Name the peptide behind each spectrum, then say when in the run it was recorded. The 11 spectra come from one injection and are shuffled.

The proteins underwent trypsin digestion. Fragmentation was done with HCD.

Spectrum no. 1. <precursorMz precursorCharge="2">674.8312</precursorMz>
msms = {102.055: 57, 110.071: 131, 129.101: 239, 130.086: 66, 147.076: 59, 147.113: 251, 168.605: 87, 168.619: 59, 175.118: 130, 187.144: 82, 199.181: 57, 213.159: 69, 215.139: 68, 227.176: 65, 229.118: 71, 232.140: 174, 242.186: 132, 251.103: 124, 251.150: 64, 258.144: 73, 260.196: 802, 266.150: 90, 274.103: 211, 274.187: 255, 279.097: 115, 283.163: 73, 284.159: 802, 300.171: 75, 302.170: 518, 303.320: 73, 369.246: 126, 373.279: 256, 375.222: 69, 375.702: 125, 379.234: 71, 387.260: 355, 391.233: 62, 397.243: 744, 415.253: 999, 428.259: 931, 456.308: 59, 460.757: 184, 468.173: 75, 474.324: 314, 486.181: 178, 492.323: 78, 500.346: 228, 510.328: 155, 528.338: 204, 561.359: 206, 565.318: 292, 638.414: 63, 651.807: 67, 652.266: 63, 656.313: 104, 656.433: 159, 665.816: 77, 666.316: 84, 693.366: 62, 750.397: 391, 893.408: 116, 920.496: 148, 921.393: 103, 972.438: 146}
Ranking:
* (-17.03)-QTSEGLGQHPVGR, 99%
Annotated peaks: immonium E at 102.055, immonium H at 110.071, y1 at 175.118, y2 at 232.140, internal SEG at 274.103, y7(2+) at 375.702, y4 at 428.259, y9(2+) at 460.757, b5-18 at 468.173, b5 at 486.181, y5 at 565.318, parent-17(2+) at 666.316, y7 at 750.397, a9 at 893.408, y9 at 920.496, b9 at 921.393
Eluted at 49.2 min

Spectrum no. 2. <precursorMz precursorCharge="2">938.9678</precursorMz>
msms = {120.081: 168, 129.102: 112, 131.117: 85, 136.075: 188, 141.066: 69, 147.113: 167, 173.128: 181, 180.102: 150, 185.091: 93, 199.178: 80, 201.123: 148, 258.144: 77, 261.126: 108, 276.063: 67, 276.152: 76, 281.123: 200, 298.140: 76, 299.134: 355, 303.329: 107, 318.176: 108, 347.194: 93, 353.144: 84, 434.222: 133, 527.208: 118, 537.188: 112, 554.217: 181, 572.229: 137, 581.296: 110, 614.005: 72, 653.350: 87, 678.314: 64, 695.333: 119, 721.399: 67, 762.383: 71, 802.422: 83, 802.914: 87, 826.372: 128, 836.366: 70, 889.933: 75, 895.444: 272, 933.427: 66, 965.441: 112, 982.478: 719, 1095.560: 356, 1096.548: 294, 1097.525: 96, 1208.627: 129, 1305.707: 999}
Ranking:
* ASDPSNPLLSSLNFSAEK, 99%
Annotated peaks: immonium F at 120.081, y1-18 at 129.102, b2-18 at 141.066, y1 at 147.113, internal LS-28 at 173.128, internal PS at 185.091, internal LS at 201.123, y2-18 at 258.144, y2 at 276.152, internal PSN-18 at 281.123, internal PSN at 299.134, y3 at 347.194, b4-18 at 353.144, y4 at 434.222, b6-18 at 554.217, b6 at 572.229, y5 at 581.296, y12(2+) at 653.350, y6-17 at 678.314, y6 at 695.333, y15(2+) at 802.422, b9 at 895.444, b10-17 at 965.441, b10 at 982.478, y10 at 1095.560, y12 at 1305.707
Eluted at 109.0 min

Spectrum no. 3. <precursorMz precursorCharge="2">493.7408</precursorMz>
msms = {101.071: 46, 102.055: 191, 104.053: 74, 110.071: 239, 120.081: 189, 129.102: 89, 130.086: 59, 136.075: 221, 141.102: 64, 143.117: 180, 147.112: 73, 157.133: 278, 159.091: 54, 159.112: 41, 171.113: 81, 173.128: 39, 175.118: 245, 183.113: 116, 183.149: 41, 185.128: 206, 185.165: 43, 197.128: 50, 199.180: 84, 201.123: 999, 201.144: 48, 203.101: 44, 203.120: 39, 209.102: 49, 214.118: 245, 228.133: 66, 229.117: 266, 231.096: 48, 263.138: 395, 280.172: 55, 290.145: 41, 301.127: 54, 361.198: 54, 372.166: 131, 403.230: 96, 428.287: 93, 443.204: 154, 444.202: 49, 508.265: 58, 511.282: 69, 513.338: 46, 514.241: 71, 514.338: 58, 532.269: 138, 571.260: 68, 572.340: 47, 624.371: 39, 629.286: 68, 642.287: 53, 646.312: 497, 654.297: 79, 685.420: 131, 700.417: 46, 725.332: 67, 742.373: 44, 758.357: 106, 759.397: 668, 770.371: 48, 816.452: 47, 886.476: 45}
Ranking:
* EVSYFWR, 95%
Annotated peaks: a1 at 102.055, immonium F at 120.081, immonium Y at 136.075, immonium W at 159.091, y1 at 175.118, a2 at 201.123, b2 at 229.117, y2 at 361.198, y3 at 508.265, y4-17 at 654.297, y5 at 758.357
Eluted at 84.5 min

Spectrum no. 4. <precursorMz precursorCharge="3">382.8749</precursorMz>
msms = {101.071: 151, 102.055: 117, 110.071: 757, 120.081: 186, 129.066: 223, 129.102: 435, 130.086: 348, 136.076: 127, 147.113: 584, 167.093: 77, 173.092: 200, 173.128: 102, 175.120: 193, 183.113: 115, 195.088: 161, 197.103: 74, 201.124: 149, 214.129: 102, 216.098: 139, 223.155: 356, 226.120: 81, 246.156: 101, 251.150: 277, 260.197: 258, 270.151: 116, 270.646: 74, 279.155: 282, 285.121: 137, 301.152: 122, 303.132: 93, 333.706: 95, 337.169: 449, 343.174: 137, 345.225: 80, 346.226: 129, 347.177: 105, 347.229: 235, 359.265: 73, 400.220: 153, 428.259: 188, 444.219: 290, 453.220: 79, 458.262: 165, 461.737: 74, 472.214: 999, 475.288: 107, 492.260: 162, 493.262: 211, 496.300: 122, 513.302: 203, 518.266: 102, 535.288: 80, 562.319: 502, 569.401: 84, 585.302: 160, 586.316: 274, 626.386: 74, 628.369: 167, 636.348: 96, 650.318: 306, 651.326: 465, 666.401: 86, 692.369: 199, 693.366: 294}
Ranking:
* GREEISQSIK, 99%
Annotated peaks: immonium Q at 101.071, immonium E at 102.055, y1-18 at 129.102, y1-17 at 130.086, y1 at 147.113, b2-17 at 197.103, b2 at 214.129, y2 at 260.197, internal SQS-18 at 285.121, internal SQS at 303.132, b3 at 343.174, y3 at 347.229, b8(2+) at 444.219, y4-17 at 458.262, b4 at 472.214, y4 at 475.288, y5 at 562.319, b5 at 585.302
Eluted at 32.8 min

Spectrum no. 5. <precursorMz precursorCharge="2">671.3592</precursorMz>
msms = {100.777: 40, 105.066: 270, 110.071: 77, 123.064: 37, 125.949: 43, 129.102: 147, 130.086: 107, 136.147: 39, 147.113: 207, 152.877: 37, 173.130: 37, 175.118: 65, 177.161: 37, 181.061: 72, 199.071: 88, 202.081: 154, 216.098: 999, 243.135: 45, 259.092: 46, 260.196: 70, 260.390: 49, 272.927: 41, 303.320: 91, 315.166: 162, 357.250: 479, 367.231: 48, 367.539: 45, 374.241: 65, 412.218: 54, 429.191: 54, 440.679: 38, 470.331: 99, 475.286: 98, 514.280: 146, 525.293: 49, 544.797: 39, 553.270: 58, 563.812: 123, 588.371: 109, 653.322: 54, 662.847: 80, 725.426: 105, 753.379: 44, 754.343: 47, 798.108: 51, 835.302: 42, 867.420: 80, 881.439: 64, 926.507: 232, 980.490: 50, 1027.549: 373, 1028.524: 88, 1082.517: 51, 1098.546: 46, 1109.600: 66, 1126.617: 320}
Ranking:
* SQVTSNHLTNLK, 99%
Annotated peaks: immonium H at 110.071, y1-18 at 129.102, y1-17 at 130.086, y1 at 147.113, b2-17 at 199.071, internal SN at 202.081, b2 at 216.098, y2 at 260.196, b3 at 315.166, y3 at 374.241, y4 at 475.286, y9(2+) at 514.280, y10(2+) at 563.812, y5 at 588.371, parent-17(2+) at 662.847, y6 at 725.426, b7 at 754.343, b8 at 867.420, y8 at 926.507, y9 at 1027.549, b10 at 1082.517, y10-17 at 1109.600, y10 at 1126.617
Eluted at 39.8 min

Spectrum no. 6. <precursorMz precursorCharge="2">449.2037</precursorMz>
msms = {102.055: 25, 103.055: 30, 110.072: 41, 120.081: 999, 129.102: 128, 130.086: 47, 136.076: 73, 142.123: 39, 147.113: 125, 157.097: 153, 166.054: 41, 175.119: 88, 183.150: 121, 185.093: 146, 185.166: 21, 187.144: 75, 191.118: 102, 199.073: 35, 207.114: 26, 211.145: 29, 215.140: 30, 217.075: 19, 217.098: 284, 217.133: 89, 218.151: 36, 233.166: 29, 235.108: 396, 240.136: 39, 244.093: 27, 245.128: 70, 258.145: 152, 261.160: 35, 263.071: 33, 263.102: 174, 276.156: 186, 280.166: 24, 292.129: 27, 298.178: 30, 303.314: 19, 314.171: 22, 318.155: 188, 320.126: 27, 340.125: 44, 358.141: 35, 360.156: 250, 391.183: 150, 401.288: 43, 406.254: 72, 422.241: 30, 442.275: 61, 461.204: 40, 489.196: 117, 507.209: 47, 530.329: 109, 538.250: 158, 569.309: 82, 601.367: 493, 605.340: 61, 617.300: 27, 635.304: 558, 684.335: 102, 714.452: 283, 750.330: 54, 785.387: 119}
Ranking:
* FDPFDEK, 99%
Annotated peaks: immonium E at 102.055, immonium F at 120.081, y1-18 at 129.102, y1-17 at 130.086, y1 at 147.113, internal PF-28 at 217.133, a2 at 235.108, internal PF at 245.128, y2-18 at 258.145, b2 at 263.102, y2 at 276.156, y5(2+) at 318.155, b3 at 360.156, y3 at 391.183, internal PFDE at 489.196, y4 at 538.250, y5 at 635.304, y6 at 750.330
Eluted at 72.9 min

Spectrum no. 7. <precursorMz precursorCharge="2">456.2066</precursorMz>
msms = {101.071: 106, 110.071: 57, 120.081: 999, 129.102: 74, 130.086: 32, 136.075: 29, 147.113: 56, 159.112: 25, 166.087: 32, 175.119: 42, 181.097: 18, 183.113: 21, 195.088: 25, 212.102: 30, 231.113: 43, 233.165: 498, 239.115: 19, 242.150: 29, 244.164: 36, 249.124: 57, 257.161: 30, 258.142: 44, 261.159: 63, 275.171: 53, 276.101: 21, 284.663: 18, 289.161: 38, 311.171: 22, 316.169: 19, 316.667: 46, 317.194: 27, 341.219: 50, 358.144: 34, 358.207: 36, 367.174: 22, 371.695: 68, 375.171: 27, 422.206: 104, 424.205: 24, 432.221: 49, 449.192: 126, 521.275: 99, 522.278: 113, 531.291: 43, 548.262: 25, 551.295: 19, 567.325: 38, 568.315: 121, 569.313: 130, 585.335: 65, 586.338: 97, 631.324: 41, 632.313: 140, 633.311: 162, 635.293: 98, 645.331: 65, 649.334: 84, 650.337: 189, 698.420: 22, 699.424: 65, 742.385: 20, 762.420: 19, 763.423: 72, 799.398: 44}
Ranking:
* EFSVC(+57.02)GGR, 98%
Annotated peaks: immonium F at 120.081, y1 at 175.119, a2 at 249.124, y3 at 289.161, y4 at 449.192, y5 at 548.262, y6 at 635.293
Eluted at 46.8 min

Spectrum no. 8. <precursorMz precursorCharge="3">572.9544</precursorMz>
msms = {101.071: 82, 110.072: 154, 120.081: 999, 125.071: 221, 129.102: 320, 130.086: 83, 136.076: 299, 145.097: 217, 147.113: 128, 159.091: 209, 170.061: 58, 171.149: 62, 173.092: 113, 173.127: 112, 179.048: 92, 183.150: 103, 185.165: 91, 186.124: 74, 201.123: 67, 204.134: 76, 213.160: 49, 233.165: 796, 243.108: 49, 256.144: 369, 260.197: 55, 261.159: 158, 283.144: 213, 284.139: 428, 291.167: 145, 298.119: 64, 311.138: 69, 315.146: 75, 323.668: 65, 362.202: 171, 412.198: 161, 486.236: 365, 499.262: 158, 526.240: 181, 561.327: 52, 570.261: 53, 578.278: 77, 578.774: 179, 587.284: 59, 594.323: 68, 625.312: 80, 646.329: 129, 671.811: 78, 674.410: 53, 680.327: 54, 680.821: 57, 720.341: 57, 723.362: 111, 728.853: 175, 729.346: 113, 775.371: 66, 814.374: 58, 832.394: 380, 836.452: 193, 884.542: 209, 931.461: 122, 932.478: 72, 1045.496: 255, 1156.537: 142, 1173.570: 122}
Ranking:
* LFPWQNVGEFHASGK, 99%
Annotated peaks: immonium Q at 101.071, immonium H at 110.072, immonium F at 120.081, y1-18 at 129.102, y1-17 at 130.086, y1 at 147.113, immonium W at 159.091, y4-17(2+) at 173.092, y2-18 at 186.124, y2 at 204.134, a2 at 233.165, internal QN at 243.108, internal PW-28 at 256.144, b2 at 261.159, internal PW at 284.139, y3 at 291.167, internal WQ at 315.146, y6(2+) at 323.668, y4 at 362.202, internal PWQ at 412.198, y13(3+) at 486.236, y5 at 499.262, internal PWQN at 526.240, y11-18(2+) at 578.278, y11-17(2+) at 578.774, y11(2+) at 587.284, internal PWQNV at 625.312, y6 at 646.329, y12-17(2+) at 671.811, y12(2+) at 680.327, y13-17(2+) at 720.341, y13(2+) at 728.853, y7 at 775.371, y8-18 at 814.374, y8 at 832.394, y9 at 931.461, y10 at 1045.496, y11-17 at 1156.537, y11 at 1173.570
Eluted at 93.1 min

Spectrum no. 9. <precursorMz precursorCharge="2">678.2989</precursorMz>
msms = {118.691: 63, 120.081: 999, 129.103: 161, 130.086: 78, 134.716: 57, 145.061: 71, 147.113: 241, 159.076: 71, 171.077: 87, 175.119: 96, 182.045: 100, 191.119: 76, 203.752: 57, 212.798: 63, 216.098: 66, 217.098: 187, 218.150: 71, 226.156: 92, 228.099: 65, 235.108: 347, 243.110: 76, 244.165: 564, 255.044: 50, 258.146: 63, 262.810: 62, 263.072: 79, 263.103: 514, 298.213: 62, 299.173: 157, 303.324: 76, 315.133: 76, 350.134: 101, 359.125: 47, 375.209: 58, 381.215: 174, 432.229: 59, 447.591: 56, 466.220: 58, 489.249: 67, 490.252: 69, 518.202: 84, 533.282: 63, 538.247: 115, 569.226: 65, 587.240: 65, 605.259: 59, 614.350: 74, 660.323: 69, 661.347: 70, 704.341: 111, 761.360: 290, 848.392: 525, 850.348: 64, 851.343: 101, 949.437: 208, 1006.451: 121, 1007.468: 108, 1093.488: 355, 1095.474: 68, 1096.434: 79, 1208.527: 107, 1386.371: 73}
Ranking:
* FDSGTSGSQNMPK, 99%
Annotated peaks: immonium F at 120.081, y1-18 at 129.103, y1-17 at 130.086, internal SG at 145.061, y1 at 147.113, internal GT at 159.076, internal SQ at 216.098, y2-18 at 226.156, a2 at 235.108, internal QN at 243.110, y2 at 244.165, b2 at 263.103, b3 at 350.134, y3 at 375.209, y9-18(2+) at 466.220, y4 at 489.249, y11-18(2+) at 538.247, y6 at 704.341, y7 at 761.360, y8 at 848.392, y9 at 949.437, y10 at 1006.451, y11 at 1093.488, y12 at 1208.527
Eluted at 43.4 min

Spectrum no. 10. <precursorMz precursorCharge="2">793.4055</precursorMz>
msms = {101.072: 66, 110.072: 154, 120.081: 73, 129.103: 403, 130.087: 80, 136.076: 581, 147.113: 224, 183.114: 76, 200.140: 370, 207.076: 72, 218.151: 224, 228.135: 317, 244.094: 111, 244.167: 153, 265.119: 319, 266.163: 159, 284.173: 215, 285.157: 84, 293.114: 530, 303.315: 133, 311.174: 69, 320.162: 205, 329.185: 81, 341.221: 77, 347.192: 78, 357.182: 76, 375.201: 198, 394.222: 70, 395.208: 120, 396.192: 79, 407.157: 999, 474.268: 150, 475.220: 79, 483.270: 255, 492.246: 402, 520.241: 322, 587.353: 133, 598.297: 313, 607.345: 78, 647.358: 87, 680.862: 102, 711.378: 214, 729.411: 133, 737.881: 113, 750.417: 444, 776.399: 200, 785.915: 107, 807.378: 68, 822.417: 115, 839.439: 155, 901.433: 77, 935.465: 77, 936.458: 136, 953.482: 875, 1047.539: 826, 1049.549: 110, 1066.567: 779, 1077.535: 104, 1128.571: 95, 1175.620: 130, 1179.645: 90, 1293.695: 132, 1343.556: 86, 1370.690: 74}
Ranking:
* YENIINQIDAQHK, 99%
Annotated peaks: immonium Q at 101.072, immonium H at 110.072, y1-18 at 129.103, y1-17 at 130.087, immonium Y at 136.076, y1 at 147.113, internal NI-28 at 200.140, internal NI at 228.135, internal EN at 244.094, a2 at 265.119, y2-18 at 266.163, y2 at 284.173, b2 at 293.114, internal NII at 341.221, y6-18(2+) at 347.192, y3-18 at 394.222, y3-17 at 395.208, b3 at 407.157, y4 at 483.270, a4 at 492.246, b4 at 520.241, y5 at 598.297, y6 at 711.378, y7-17 at 822.417, y7 at 839.439, y8-18 at 935.465, y8-17 at 936.458, y8 at 953.482, y9-17 at 1049.549, y9 at 1066.567, y10 at 1179.645, y11 at 1293.695
Eluted at 70.0 min

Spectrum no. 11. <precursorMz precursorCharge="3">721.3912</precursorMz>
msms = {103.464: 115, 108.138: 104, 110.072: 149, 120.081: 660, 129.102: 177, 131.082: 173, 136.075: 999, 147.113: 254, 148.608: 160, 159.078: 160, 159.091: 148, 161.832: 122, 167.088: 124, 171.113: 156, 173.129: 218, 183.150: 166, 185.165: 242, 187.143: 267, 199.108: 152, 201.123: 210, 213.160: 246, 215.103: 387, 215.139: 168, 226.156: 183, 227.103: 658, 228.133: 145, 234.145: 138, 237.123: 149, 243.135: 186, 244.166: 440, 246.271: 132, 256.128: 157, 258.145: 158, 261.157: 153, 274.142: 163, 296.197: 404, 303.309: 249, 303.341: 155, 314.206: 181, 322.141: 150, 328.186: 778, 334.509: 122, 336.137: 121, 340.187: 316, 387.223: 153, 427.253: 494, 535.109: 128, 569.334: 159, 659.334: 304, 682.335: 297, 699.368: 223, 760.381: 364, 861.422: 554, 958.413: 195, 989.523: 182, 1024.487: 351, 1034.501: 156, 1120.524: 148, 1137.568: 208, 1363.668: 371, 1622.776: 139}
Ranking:
* LSIVSSVIPELYTTTNEAPK, 99%
Annotated peaks: y1-18 at 129.102, immonium Y at 136.075, y1 at 147.113, a2 at 173.129, b2 at 201.123, y2-18 at 226.156, y2 at 244.166, b3-18 at 296.197, b3 at 314.206, internal IPE at 340.187, internal SIVS at 387.223, b6-18 at 569.334, y6 at 659.334, y12(2+) at 682.335, y7 at 760.381, y8 at 861.422, y9 at 1024.487, y10 at 1137.568, y12 at 1363.668
Eluted at 120.3 min